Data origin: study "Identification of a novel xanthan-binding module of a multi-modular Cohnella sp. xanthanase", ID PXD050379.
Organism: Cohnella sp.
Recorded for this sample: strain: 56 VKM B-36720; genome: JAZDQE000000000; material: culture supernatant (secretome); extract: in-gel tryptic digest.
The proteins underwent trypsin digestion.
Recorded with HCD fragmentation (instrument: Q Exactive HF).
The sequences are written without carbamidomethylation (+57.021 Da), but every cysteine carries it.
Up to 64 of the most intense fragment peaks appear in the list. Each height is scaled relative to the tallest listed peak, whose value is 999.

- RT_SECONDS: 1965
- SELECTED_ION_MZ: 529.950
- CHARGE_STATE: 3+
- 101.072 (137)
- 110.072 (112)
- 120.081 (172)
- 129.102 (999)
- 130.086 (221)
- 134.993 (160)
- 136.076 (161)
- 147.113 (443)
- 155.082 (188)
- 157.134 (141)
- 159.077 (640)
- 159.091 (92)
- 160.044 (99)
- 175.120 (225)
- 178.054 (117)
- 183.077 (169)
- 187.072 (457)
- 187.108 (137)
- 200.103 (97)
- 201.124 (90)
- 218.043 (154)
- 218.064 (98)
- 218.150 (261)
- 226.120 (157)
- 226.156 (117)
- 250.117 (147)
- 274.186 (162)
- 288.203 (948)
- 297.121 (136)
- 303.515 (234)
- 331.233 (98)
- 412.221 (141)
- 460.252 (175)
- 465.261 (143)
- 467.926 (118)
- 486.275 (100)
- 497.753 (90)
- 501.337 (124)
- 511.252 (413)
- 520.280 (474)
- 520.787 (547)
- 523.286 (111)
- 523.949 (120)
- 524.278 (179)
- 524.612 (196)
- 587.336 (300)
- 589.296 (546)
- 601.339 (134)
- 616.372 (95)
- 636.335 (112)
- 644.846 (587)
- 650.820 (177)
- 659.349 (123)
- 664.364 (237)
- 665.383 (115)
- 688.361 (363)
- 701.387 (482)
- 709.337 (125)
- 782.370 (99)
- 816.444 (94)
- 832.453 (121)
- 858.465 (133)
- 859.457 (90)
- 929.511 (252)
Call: DAIDKTQKVEGDLR (near certain)
Share of listed intensity explained: 41%
Backbone bonds with an ion: 10 of 13
Observed mass: 1586.828 Da
Order taken from the database: D1-A2, T6-Q7, G11-D12
Ions assigned:
288.203: y2
159.077: a2
644.846: y11^2
589.296: y5
701.387: y12^2
187.072: b2
688.361: y6
587.336: y10^2
175.120: y1
524.612: precursor-17^3 13C
524.278: precursor-17^3
650.820: b12^2
460.252: y4
101.072: imm Q
523.949: precursor-18^3
467.926: y12^3
636.335: y11-17^2
523.286: y9^2
816.444: y7
Further peaks fit a co-eluting peptide: QANQDGLLAK, charge 2, m/z 529.29; its peaks: y1 147.113, b2 200.103, y2 218.150, y3 331.233, y5 501.337, y8 858.465, y9 929.511